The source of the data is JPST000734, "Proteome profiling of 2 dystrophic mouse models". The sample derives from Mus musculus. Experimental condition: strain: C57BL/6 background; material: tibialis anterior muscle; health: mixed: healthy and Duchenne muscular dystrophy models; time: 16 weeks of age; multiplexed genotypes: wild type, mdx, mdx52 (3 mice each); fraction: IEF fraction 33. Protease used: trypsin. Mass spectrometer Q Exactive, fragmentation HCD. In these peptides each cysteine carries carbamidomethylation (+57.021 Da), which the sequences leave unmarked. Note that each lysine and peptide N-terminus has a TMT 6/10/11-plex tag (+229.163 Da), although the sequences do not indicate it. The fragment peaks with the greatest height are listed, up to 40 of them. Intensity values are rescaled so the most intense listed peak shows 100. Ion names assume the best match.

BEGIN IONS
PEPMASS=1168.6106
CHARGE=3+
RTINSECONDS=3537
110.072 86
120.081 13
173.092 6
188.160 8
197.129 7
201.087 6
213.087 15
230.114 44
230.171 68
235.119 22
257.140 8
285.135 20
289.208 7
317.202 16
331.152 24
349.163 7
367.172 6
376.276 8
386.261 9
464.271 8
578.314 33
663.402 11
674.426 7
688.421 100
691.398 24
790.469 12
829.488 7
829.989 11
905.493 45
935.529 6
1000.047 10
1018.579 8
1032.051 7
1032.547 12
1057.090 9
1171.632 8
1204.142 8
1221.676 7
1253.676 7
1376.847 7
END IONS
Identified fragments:
m/z 230.114: y2
m/z 367.172: y3
m/z 317.202: b1
m/z 464.271: b2
m/z 578.314: b3
m/z 691.398: b4
m/z 790.469: b5
m/z 905.493: b6
m/z 1018.579: b7
m/z 688.421: b8++
m/z 829.488: b11++
m/z 1032.051: b14++
m/z 213.087: y2-NH3
m/z 349.163: y3-H2O
m/z 289.208: a1
m/z 663.402: a4
m/z 173.092: internal TA
m/z 201.087: internal AE
m/z 235.119: internal HP
m/z 257.140: internal FH-CO
m/z 285.135: internal FH
m/z 110.072: imm. H
m/z 120.081: imm. F
m/z 230.171: tag ion
m/z 829.989: b11++ iso1
m/z 1032.547: b14++ iso1
Call: SFNIVDIKPANM[Oxidation]EELTEVITAAEFHPN
Confidence: 85%
Modifications: oxidation on M12
Formula: C151[13C]8H249N35[15N]2O49S
Calculated monoisotopic mass: 3502.8060 Da
Share of listed intensity explained: 83%
Cleavages seen: 12 of 26
From protein: Serine/threonine-protein phosphatase 2A 55 kDa regulatory subunit B alpha isoform (Ppp2r2a, Q6P1F6)
Neutral mass: 3502.810 Da
Peptide ends: one end was not made by the enzyme
Stretches of unproven order: P9-N11, M12-E14, L15-F24, P26-N27